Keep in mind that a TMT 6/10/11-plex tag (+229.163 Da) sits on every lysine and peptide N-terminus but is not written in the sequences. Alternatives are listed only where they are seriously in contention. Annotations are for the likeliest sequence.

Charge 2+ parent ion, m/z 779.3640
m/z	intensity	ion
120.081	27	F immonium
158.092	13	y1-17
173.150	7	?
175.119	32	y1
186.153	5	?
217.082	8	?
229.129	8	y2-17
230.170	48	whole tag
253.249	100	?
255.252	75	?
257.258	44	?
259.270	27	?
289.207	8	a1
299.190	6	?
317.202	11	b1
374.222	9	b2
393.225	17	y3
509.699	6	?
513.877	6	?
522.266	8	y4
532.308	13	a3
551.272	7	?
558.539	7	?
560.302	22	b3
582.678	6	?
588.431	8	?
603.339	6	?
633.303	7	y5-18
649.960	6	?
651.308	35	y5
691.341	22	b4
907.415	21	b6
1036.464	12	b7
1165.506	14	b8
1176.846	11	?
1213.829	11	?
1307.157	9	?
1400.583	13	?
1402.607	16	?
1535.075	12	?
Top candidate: SGWMTDEEFAR
Estimated confidence: secure
Molecular formula: C65[13C]4H101N16[15N]O22S
Theoretical neutral mass: 1556.7132 Da
Precursor mass error: +0.1 ppm
Share of listed intensity explained: 45%
Cleavages seen: 8 of 10
Observed mass: 1556.713 Da
Order taken from the database: T5-D6, F9-A10

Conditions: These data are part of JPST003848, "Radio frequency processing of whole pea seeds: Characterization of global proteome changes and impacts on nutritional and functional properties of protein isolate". The sample was obtained from Lathyrus oleraceus subsp. oleraceus. Experimental condition: material: seed protein isolate. Cleavage enzyme: trypsin. The data come from Q Exactive.